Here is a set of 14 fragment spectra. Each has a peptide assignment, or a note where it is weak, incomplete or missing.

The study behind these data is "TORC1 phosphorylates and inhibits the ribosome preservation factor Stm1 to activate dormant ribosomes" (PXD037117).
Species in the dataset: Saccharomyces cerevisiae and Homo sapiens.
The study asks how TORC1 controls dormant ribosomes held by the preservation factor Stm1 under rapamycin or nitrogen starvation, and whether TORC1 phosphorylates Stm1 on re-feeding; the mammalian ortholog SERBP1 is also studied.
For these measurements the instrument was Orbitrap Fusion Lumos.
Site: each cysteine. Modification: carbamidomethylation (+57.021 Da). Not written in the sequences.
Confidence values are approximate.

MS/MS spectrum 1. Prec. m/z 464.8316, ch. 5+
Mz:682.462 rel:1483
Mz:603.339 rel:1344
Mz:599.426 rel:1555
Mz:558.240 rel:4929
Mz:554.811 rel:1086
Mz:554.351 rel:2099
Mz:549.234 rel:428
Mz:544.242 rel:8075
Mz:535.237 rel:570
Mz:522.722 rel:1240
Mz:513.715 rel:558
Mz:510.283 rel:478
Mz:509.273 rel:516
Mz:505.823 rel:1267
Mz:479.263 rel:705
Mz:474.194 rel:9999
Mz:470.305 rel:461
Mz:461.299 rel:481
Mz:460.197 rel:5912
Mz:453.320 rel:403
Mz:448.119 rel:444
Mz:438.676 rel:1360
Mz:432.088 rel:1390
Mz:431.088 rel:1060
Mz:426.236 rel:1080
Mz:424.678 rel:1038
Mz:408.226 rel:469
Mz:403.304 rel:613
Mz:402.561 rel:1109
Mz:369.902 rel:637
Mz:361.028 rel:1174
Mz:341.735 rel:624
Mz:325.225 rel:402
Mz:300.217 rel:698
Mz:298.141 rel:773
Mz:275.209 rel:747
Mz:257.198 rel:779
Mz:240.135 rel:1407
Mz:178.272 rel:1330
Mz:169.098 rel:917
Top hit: unassigned
Measured neutral mass: 2319.122 Da

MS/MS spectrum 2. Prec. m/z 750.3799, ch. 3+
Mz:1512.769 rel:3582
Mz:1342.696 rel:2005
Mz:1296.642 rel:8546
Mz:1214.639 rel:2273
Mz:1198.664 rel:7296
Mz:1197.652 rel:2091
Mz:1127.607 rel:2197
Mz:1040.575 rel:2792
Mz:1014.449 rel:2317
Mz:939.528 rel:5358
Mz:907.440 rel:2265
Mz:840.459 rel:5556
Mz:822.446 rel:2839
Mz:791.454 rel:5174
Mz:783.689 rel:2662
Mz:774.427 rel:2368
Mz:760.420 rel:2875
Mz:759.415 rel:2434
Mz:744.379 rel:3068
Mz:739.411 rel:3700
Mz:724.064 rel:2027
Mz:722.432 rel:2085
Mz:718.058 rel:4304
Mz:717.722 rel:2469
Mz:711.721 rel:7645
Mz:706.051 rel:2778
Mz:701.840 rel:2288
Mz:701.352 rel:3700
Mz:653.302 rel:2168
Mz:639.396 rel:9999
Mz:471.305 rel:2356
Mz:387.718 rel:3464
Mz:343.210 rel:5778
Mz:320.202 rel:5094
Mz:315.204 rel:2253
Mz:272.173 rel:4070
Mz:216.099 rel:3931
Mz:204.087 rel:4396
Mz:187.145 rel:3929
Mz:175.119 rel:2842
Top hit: ESRPGLVTVTSSQST[+79.9663]PAKAPR (prob. 0.85); else ESRPGLVTVTSSQS[+79.9663]TPAKAPR (prob. 0.10)
Elemental formula: C91H158N29O35P | Measured neutral mass: 2248.118 Da
Marked peaks (top candidate):
175.12 → y1
216.10 → int(SQ)
272.17 → y2
320.20 → y6(2+)
343.21 → y3
471.31 → y4
639.40 → y6
717.72 → parent-H3PO4(3+)
718.06 → parent-H3PO4(3+) iso1
722.43 → y7-H3PO4
739.41 → b7
744.38 → parent-H2O(3+)
822.45 → b8-H2O
840.46 → b8
907.44 → y8
939.53 → b9
1040.58 → b10
1127.61 → b11
1214.64 → b12
1342.70 → b13
1512.77 → b15-H3PO4

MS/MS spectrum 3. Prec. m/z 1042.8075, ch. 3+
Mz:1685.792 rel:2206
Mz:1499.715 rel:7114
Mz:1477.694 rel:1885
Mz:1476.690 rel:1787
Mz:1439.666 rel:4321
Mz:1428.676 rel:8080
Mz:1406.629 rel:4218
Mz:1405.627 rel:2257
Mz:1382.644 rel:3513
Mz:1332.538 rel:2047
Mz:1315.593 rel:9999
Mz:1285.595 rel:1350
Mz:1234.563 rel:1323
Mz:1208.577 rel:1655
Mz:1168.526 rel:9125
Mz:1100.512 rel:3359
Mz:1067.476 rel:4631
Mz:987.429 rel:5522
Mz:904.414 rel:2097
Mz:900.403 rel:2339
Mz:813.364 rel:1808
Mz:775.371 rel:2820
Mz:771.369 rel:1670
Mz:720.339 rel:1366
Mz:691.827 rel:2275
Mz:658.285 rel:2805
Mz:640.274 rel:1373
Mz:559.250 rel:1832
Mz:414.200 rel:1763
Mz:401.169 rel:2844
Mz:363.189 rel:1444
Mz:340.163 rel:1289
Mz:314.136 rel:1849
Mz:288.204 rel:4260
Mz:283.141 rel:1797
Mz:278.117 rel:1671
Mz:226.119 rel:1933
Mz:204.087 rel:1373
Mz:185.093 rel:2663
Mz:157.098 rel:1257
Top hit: unknown
Measured neutral mass: 3125.401 Da

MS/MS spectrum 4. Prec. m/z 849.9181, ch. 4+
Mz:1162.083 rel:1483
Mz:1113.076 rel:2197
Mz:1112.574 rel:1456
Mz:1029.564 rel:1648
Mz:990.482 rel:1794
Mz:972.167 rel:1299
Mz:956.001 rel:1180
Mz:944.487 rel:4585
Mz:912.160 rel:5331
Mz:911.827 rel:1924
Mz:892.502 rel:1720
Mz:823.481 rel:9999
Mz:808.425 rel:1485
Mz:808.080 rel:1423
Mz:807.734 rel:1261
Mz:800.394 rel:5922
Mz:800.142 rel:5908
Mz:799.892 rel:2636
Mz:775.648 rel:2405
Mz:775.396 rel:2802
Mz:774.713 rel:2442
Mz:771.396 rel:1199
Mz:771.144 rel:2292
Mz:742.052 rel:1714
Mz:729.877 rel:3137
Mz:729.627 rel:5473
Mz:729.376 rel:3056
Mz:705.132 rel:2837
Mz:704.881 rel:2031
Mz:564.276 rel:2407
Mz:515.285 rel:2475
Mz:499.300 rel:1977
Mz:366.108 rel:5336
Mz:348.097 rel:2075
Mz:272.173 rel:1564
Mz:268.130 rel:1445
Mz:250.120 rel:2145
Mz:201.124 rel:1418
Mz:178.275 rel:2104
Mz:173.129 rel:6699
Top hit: no reliable match
Measured neutral mass: 3395.643 Da

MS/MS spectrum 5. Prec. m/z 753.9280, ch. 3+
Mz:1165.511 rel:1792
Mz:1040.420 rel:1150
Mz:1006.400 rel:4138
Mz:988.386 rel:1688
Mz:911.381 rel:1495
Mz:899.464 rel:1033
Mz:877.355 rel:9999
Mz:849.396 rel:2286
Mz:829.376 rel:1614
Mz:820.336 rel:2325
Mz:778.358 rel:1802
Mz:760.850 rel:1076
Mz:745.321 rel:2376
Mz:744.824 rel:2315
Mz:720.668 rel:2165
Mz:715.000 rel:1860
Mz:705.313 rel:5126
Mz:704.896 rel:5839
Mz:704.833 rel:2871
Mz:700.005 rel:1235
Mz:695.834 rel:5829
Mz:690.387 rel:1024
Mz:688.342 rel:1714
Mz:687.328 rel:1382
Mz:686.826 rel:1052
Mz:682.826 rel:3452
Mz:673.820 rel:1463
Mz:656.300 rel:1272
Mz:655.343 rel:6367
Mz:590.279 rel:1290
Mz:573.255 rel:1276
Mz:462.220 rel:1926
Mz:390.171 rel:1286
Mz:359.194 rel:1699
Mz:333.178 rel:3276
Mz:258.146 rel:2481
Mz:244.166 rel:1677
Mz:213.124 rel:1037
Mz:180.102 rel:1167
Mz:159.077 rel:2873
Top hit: TGVTSTS[+79.9663]DS[+79.9663]EEEGDDQEGEK (prob. 0.30); else TGVTS[+79.9663]TSDS[+79.9663]EEEGDDQEGEK (prob. 0.20); else TGVTS[+79.9663]TS[+79.9663]DSEEEGDDQEGEK (prob. 0.15); else TGVTST[+79.9663]SDS[+79.9663]EEEGDDQEGEK (prob. 0.10)
Measured neutral mass: 2258.762 Da
Marked peaks (top candidate):
159.08 → b2
258.15 → b3
333.18 → y3
359.19 → b4
462.22 → y4
573.26 → y5-NH3
590.28 → y5
705.31 → y6
820.34 → y7
877.36 → y8
988.39 → y9-H2O
1006.40 → y9

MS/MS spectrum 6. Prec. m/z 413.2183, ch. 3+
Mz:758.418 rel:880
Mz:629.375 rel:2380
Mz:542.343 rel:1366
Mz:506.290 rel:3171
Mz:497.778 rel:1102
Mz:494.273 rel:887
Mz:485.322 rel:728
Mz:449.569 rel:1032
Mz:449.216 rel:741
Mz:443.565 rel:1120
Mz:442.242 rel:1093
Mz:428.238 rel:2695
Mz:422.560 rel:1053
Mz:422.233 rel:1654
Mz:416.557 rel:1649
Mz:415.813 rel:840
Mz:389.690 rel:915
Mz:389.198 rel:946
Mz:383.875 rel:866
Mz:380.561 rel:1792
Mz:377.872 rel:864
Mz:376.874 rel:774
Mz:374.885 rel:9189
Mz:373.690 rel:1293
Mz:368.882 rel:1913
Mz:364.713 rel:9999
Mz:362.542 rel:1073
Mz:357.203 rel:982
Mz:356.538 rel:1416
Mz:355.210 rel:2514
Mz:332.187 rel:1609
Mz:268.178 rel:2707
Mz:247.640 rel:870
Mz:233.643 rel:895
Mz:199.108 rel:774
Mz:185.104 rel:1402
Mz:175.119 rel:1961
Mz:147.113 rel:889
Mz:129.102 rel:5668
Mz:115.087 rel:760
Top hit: unknown
Measured neutral mass: 1236.633 Da

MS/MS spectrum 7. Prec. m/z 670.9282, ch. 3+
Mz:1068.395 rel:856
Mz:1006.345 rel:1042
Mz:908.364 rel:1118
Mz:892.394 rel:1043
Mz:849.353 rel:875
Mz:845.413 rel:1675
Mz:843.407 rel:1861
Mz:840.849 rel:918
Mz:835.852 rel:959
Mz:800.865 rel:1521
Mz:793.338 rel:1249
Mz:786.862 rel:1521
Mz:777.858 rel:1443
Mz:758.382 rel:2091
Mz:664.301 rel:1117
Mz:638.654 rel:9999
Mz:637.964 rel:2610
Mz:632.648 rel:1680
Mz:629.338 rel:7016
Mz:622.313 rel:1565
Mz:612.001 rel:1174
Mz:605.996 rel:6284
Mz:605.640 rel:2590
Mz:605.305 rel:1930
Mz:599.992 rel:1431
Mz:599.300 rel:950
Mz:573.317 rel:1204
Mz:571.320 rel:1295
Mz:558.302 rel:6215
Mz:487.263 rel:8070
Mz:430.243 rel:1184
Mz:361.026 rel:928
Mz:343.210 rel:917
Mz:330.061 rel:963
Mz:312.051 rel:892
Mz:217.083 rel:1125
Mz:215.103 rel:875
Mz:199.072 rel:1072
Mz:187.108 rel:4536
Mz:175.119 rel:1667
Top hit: KS[+79.9663]YESSEDCSEAAGSPAR (prob. 0.35); else KSYES[+79.9663]SEDCSEAAGSPAR (prob. 0.35); else KSYESS[+79.9663]EDCSEAAGSPAR (prob. 0.30)
Measured neutral mass: 2009.763 Da
Marked peaks (top candidate):
175.12 → y1
199.07 → int(ES-H2O)
217.08 → int(ES)
343.21 → y3
430.24 → y4
487.26 → y5
558.30 → y6
629.34 → y7
664.30 → b6-H3PO4
758.38 → y8
793.34 → b7-H3PO4
845.41 → y9
908.36 → b8-H3PO4
1006.35 → b8
1068.40 → b9-H3PO4

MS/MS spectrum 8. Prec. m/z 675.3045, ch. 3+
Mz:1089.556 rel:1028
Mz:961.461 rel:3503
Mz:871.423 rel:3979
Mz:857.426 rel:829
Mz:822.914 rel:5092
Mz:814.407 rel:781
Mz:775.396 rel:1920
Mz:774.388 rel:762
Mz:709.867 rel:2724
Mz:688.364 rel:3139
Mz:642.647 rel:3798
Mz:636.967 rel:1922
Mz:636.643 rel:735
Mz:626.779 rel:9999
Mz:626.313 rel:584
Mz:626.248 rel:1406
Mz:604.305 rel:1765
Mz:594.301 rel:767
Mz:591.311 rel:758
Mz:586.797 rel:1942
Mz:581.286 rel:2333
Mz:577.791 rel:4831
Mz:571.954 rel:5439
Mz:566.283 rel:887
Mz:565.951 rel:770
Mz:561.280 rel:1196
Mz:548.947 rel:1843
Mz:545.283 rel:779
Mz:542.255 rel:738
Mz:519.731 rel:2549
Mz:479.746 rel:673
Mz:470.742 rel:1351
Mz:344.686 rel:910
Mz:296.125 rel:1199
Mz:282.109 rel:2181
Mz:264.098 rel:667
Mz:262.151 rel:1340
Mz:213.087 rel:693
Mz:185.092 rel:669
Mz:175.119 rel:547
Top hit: DPS[+79.9663]PESNKKGESPSLESR (prob. 0.99)
Elemental formula: C79H131N24O36P | Measured neutral mass: 2022.892 Da
Marked peaks:
175.12 → y1
185.09 → a2
213.09 → b2
262.15 → y2
282.11 → b3-H3PO4
344.69 → y6(2+)
545.28 → y10(2+)
548.95 → y15(3+)
591.31 → y5
636.97 → y17(3+)
642.65 → parent-H3PO4(3+)
688.36 → y6
709.87 → y13(2+)
774.39 → y14(2+)
775.40 → y7
814.41 → y15-NH3(2+)
822.91 → y15(2+)
857.43 → y16-H3PO4(2+)
961.46 → y9
1089.56 → y10

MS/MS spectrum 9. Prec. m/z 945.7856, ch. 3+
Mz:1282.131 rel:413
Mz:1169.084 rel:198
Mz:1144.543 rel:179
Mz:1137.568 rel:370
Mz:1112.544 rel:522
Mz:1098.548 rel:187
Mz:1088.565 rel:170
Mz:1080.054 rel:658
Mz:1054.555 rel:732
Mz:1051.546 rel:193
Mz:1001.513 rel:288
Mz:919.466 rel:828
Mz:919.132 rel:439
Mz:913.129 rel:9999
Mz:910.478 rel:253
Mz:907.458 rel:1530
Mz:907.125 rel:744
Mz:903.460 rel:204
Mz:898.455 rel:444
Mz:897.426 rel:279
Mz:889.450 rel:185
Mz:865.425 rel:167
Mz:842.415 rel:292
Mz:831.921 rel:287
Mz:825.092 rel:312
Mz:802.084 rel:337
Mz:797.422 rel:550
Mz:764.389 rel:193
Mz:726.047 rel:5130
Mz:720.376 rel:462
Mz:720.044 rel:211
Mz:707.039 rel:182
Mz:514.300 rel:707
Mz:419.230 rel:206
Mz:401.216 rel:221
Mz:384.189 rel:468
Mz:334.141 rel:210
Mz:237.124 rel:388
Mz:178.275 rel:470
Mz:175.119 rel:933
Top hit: no reliable match
Measured neutral mass: 2834.335 Da

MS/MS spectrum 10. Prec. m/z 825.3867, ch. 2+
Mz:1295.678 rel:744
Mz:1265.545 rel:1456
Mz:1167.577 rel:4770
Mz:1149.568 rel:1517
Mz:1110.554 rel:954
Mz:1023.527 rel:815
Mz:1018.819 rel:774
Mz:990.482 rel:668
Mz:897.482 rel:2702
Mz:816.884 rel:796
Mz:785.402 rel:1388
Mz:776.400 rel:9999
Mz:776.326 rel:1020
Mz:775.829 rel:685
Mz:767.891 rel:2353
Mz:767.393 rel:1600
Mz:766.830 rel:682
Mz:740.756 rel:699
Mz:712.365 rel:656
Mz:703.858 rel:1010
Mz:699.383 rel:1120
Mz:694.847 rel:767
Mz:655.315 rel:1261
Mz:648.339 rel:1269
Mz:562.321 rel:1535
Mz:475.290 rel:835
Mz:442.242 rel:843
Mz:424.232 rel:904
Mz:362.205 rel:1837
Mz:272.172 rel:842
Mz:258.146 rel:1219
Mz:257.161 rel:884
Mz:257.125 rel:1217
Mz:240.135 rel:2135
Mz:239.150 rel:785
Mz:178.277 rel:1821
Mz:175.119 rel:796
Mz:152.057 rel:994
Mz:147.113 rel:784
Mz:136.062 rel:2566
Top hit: GAQKGSGS[+79.9663]PTHSLSQK (prob. 0.90); else GAQKGS[+79.9663]GSPTHSLSQK (prob. 0.10)
Elemental formula: C64H109N22O27P | Measured neutral mass: 1648.759 Da
Marked peaks (top candidate):
147.11 → y1
257.13 → b3
257.16 → y2-H2O
258.15 → y2-NH3
362.21 → y3
424.23 → b5-H2O
442.24 → b5
475.29 → y4
562.32 → y5
648.34 → y13-H3PO4(2+)
655.32 → b8-H3PO4
699.38 → y6
712.37 → y14-H3PO4(2+)
776.40 → parent-H3PO4(2+)
816.88 → parent-NH3(2+)
897.48 → y8
990.48 → b11-H3PO4
1023.53 → y10-H3PO4
1110.55 → y11-H3PO4
1167.58 → y12-H3PO4
1265.55 → y12
1295.68 → y13-H3PO4

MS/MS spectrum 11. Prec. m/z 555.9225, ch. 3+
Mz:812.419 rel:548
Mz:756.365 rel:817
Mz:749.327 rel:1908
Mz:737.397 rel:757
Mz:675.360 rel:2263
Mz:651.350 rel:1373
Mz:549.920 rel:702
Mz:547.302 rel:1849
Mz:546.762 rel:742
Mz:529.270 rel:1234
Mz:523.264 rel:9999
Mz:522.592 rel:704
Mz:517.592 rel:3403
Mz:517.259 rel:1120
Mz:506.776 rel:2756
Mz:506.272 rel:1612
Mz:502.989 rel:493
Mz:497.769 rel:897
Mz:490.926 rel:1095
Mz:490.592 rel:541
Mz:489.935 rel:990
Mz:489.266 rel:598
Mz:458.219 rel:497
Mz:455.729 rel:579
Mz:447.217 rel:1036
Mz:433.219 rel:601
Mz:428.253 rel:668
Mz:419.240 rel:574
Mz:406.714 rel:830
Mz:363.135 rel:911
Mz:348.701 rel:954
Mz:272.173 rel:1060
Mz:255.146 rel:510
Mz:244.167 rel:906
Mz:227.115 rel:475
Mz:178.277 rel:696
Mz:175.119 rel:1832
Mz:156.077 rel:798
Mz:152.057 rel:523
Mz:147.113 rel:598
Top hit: RKS[+79.9663]GETDHQQFPR (prob. 0.65); else RKSGET[+79.9663]DHQQFPR (prob. 0.35)
Measured neutral mass: 1664.746 Da
Marked peaks (top candidate):
175.12 → y1
255.15 → y2-NH3
272.17 → y2
406.71 → y6(2+)
419.24 → y3
447.22 → b8-H3PO4(2+)
523.26 → parent-H3PO4(3+)
547.30 → y4
549.92 → parent-H2O(3+)
675.36 → y5
756.37 → b7-H3PO4
812.42 → y6

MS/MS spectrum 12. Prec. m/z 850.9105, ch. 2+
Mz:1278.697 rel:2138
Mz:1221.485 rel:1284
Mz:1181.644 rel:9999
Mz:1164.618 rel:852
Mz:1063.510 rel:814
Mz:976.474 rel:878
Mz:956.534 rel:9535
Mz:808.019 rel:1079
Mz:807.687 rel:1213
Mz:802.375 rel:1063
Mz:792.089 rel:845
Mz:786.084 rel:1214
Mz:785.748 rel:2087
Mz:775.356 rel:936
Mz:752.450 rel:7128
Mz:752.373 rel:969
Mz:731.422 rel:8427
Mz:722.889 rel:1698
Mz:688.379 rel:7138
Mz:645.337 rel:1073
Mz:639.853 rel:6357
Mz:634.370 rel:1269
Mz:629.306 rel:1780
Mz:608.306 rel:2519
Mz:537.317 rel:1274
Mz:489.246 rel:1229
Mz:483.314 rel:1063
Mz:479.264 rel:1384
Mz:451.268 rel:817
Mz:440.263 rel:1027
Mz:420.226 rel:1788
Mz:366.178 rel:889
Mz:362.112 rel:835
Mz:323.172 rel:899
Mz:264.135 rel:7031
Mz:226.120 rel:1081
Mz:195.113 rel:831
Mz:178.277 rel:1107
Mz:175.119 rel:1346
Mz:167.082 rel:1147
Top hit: ASS[+79.9663]PPPQPQPPPPPAR (prob. 0.90); else AS[+79.9663]SPPPQPQPPPPPAR (prob. 0.10)
Elemental formula: C73H114N21O24P | Measured neutral mass: 1699.806 Da
Marked peaks (top candidate):
175.12 → y1
195.11 → int(PP)
226.12 → int(PQ)
323.17 → int(PPQ)
362.11 → int(S[+79.9663]PP)
420.23 → int(PPPQ)
440.26 → y4
537.32 → y5
634.37 → y6
639.85 → y12(2+)
645.34 → int(PPPQPQ)
688.38 → y13(2+)
722.89 → y14-H3PO4(2+)
731.42 → y7
956.53 → y9
1164.62 → y11-NH3
1181.64 → y11
1278.70 → y12

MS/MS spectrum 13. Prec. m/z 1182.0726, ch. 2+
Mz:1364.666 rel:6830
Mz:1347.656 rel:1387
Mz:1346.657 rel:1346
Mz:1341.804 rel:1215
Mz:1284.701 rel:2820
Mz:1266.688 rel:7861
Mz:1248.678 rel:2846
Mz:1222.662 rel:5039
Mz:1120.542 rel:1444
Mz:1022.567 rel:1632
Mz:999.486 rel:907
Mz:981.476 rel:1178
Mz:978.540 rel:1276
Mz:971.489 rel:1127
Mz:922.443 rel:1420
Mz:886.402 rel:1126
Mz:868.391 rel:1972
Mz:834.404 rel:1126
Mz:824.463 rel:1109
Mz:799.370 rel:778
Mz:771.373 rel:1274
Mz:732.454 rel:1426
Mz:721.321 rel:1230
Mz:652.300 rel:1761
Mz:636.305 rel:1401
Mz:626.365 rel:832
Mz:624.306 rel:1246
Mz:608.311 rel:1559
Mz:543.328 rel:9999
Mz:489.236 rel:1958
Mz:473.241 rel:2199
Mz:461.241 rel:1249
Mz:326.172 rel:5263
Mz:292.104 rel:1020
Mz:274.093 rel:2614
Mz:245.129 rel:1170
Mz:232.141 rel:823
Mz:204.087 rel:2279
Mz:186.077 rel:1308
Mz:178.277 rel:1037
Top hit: FPLDYYSIPFPTPTT[+79.9663]PLTGR (prob. 0.95)
Elemental formula: C110H160N23O33P | Measured neutral mass: 2362.131 Da
Marked peaks:
232.14 → y2
245.13 → b2
326.17 → int(PLD)
461.24 → int(YSIP)
473.24 → b4
489.24 → int(PLDY)
543.33 → y5
608.31 → a5
626.37 → y6-H3PO4
636.31 → b5
652.30 → int(PLDYY)
771.37 → a6
799.37 → b6
824.46 → y8-H3PO4
868.39 → b7-H2O
886.40 → b7
922.44 → y8
971.49 → a8
981.48 → b8-H2O
999.49 → b8
1022.57 → y10-H3PO4
1120.54 → y10
1266.69 → y12-H3PO4
1346.66 → y12-H2O
1347.66 → y12-H2O iso1
1364.67 → y12

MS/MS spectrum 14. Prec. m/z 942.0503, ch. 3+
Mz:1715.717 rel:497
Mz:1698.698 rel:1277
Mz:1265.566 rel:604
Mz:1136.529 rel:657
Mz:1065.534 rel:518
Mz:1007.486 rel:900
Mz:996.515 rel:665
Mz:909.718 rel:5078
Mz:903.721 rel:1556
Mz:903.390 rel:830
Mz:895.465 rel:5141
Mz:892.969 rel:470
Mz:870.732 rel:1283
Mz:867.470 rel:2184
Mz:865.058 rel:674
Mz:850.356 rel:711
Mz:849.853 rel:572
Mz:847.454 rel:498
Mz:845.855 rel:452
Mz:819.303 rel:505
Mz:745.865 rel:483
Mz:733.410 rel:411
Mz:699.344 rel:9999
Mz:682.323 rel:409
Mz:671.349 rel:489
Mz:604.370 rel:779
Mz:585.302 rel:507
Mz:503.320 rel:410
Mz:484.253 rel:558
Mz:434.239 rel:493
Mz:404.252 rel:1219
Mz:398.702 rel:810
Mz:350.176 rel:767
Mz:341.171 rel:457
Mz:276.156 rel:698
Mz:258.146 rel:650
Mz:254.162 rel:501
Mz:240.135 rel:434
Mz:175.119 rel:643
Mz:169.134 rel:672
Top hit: RPTETNPVTS[+79.9663]NS[+79.9663]DEECNETVKEK (prob. 0.95)
Elemental formula: C106H176N32O52P2S | Measured neutral mass: 2823.129 Da
Marked peaks:
254.16 → b2
258.15 → y2-H2O
276.16 → y2
341.17 → b6-H2O(2+)
350.18 → b6(2+)
398.70 → b7(2+)
404.25 → y3
484.25 → b4
503.32 → y4
585.30 → b5
604.37 → y5
671.35 → a6
682.32 → b6-NH3
699.34 → b6
733.41 → y6
847.45 → y7
867.47 → a8
895.47 → b8
996.52 → b9
1007.49 → y8
1065.53 → b10-H3PO4
1136.53 → y9
1265.57 → y10